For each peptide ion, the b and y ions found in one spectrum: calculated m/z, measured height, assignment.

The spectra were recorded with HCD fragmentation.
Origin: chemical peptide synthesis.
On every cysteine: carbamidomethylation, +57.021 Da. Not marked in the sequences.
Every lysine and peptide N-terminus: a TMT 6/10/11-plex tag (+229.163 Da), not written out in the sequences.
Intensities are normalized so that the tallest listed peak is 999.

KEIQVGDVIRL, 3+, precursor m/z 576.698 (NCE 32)
(614.869, 999) [b(7)++]
(615.382, 589) [y(5)]
(479.310, 370) [b(4)++]
(500.355, 350) [y(4)]
(664.403, 330) [b(8)++]
(358.739, 300) [b(2)++]
(415.281, 220) [b(3)++]
(528.845, 150) [b(5)++]
(672.404, 140) [y(6)]
(771.472, 120) [y(7)]
(899.531, 120) [y(8)]
(557.355, 110) [b(6)++]
(401.287, 100) [y(3)]
(720.945, 100) [b(9)++]
(294.218, 60) [b(1)++]
(1012.615, 60) [y(9)]
(288.203, 30) [y(2)]
(132.102, 20) [y(1)]
(829.555, 20) [b(3)]
(1141.658, 20) [y(10)]
(587.428, 10) [b(1)]
(716.471, 10) [b(2)]

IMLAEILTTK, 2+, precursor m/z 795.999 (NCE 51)
(343.254, 999) [b(1)]
(474.295, 749) [b(2)]
(587.379, 370) [b(3)]
(658.416, 270) [b(4)]
(787.459, 200) [b(5)]
(376.276, 190) [y(1)]
(477.323, 110) [y(2)]
(578.371, 80) [y(3)]
(691.455, 30) [y(4)]
(900.543, 20) [b(6)]

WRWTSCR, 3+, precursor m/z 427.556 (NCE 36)
(175.119, 999) [y(1)]
(523.229, 736) [y(4)]
(422.182, 605) [y(3)]
(709.309, 447) [y(5)]
(286.679, 315) [b(2)++]
(416.250, 302) [b(1)]
(335.150, 145) [y(2)]
(473.758, 118) [b(5)++]
(433.208, 79) [y(6)++]
(430.242, 66) [b(4)++]
(572.351, 39) [b(2)]
(379.719, 26) [b(3)++]
(211.594, 13) [y(3)++]

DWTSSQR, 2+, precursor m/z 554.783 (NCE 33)
(175.119, 999) [y(1)]
(764.369, 709) [y(6)]
(345.197, 599) [b(1)]
(632.324, 360) [b(3)]
(719.356, 340) [b(4)]
(806.388, 290) [b(5)]
(531.276, 260) [b(2)]
(934.447, 220) [b(6)]
(578.289, 130) [y(5)]
(390.210, 80) [y(3)]
(303.178, 60) [y(2)]

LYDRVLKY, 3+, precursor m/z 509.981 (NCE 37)
(621.345, 999) [b(3)]
(454.300, 989) [y(5)++]
(539.339, 839) [y(2)]
(652.423, 789) [y(3)]
(751.492, 599) [y(4)]
(389.226, 400) [b(4)++]
(506.318, 400) [b(2)]
(343.254, 360) [b(1)]
(593.345, 240) [y(7)++]
(989.598, 110) [b(6)]
(182.081, 100) [y(1)]
(438.761, 80) [b(5)++]
(511.813, 80) [y(6)++]
(495.303, 70) [b(6)++]

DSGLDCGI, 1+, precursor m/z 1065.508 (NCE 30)
(717.362, 999) [b(5)]
(345.197, 280) [b(1)]
(602.335, 250) [b(4)]
(877.392, 170) [b(6)]
(432.229, 140) [b(2)]
(489.251, 140) [b(3)]
(934.414, 130) [b(7)]
(349.154, 30) [y(3)]
(721.319, 30) [y(7)]

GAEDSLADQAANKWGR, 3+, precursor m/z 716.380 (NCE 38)
(580.330, 999) [y(8)++]
(602.298, 599) [b(4)]
(988.478, 579) [b(8)]
(689.330, 539) [b(5)]
(773.420, 340) [y(12)++]
(802.414, 300) [b(6)]
(175.119, 240) [y(1)]
(487.271, 160) [b(3)]
(873.452, 150) [b(7)]
(987.010, 150) [b(15)++]
(960.558, 140) [y(6)]
(418.220, 120) [y(3)]
(287.192, 110) [b(1)]
(358.229, 110) [b(2)]
(673.362, 90) [y(10)++]
(1031.595, 90) [y(7)]
(232.140, 80) [y(2)]
(388.242, 80) [y(4)++]
(830.934, 80) [y(13)++]
(480.782, 70) [y(6)++]
(865.460, 70) [b(13)++]
(889.521, 70) [y(5)]
(1159.653, 70) [y(8)]
(1274.680, 70) [y(9)]
(516.301, 60) [y(7)++]
(637.844, 60) [y(9)++]
(445.264, 50) [y(5)++]
(895.455, 50) [y(14)++]
(1116.537, 50) [b(9)]
(1345.717, 50) [y(10)]
(729.904, 40) [y(11)++]
(775.478, 30) [y(4)]
(930.974, 30) [y(15)++]
(958.499, 20) [b(14)++]

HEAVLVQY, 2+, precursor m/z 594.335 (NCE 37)
(666.377, 999) [b(4)]
(779.461, 689) [b(5)]
(567.309, 579) [b(3)]
(333.692, 220) [b(4)++]
(496.272, 170) [b(2)]
(878.530, 150) [b(6)]
(182.081, 90) [y(1)]
(367.229, 90) [b(1)]
(390.234, 50) [b(5)++]
(310.140, 40) [y(2)]

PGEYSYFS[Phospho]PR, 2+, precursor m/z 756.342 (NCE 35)
(272.172, 999) [y(2)]
(175.119, 390) [y(1)]
(513.287, 240) [b(3)]
(763.382, 230) [b(5)]
(926.446, 210) [b(6)]
(676.350, 170) [b(4)]
(384.244, 70) [b(2)]
(1073.514, 60) [b(7)]

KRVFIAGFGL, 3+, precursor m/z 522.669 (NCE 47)
(132.102, 999) [y(1)]
(189.123, 529) [y(2)]
(495.337, 470) [b(4)++]
(587.397, 420) [b(6)++]
(615.908, 420) [b(7)++]
(551.879, 330) [b(5)++]
(372.268, 200) [b(2)++]
(421.802, 120) [b(3)++]
(989.666, 50) [b(4)]
(294.218, 30) [b(1)++]
(689.442, 30) [b(8)++]
(1230.809, 30) [b(7)]
(336.192, 10) [y(3)]

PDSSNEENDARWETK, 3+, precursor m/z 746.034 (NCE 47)
(442.250, 999) [b(2)]
(477.323, 639) [y(2)]
(376.276, 599) [y(1)]
(510.295, 330) [y(6)++]
(606.366, 310) [y(3)]
(730.357, 220) [b(5)]
(529.282, 210) [b(3)]
(616.314, 210) [b(4)]
(792.445, 210) [y(4)]
(859.399, 150) [b(6)]
(988.442, 70) [b(7)]
(1019.584, 40) [y(6)]
(1217.512, 40) [b(9)]
(327.223, 30) [b(1)]
(474.777, 20) [y(5)++]
(1102.485, 20) [b(8)]
(1288.549, 20) [b(10)]

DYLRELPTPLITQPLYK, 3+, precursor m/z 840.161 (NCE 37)
(749.476, 999) [y(4)]
(714.408, 589) [b(10)++]
(539.339, 380) [y(2)]
(770.950, 310) [b(11)++]
(376.276, 300) [y(1)]
(885.504, 220) [b(13)++]
(821.474, 210) [b(12)++]
(652.423, 170) [y(3)]
(978.582, 170) [y(6)]
(609.340, 130) [b(8)++]
(657.866, 100) [b(9)++]
(375.242, 90) [y(4)++]
(510.290, 70) [b(6)++]
(871.519, 70) [y(13)++]
(877.534, 70) [y(5)]
(1217.673, 70) [b(8)]
(345.197, 60) [b(1)]
(1427.810, 60) [b(10)]
(453.748, 50) [b(5)++]
(558.816, 40) [b(7)++]
(1019.572, 40) [b(6)]
(1091.666, 40) [y(7)]
(389.226, 30) [b(4)++]
(508.260, 30) [b(2)]
(906.488, 30) [b(5)]
(1087.643, 30) [y(16)++]
(1301.803, 30) [y(9)]
(1540.894, 30) [b(11)]
(621.345, 20) [b(3)]
(777.446, 20) [b(4)]
(990.572, 20) [b(15)++]
(1641.941, 20) [b(12)]
(651.405, 10) [y(9)++]
(1204.750, 10) [y(8)]
(1770.000, 10) [b(13)]

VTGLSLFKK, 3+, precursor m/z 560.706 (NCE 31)
(676.439, 999) [y(8)++]
(329.239, 353) [b(1)]
(625.915, 235) [y(7)++]
(376.276, 118) [y(1)]
(430.286, 118) [b(2)]
(440.805, 118) [y(3)++]
(540.863, 118) [y(5)++]
(652.921, 118) [b(8)++]
(687.424, 118) [b(5)]
(367.270, 59) [y(2)++]
(497.347, 59) [y(4)++]
(600.392, 59) [b(4)]
(800.508, 59) [b(6)]
(880.602, 59) [y(3)]

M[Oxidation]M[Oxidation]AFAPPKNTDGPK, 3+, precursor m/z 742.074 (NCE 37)
(530.350, 999) [y(3)]
(706.419, 779) [y(9)++]
(741.938, 130) [y(10)++]
(376.276, 120) [y(1)]
(473.328, 110) [y(2)]
(657.893, 110) [y(8)++]
(850.990, 100) [y(12)++]
(1411.831, 100) [y(9)]
(860.468, 90) [y(6)]
(377.206, 80) [b(1)]
(645.377, 80) [y(4)]
(815.472, 80) [y(11)++]
(746.425, 70) [y(5)]
(813.384, 60) [b(5)]
(1314.778, 60) [y(8)]
(847.936, 40) [b(11)++]
(595.278, 30) [b(3)]
(924.508, 30) [y(13)++]
(524.241, 20) [b(2)]
(609.366, 20) [y(7)++]
(1217.725, 20) [y(7)]
(1482.868, 10) [y(10)]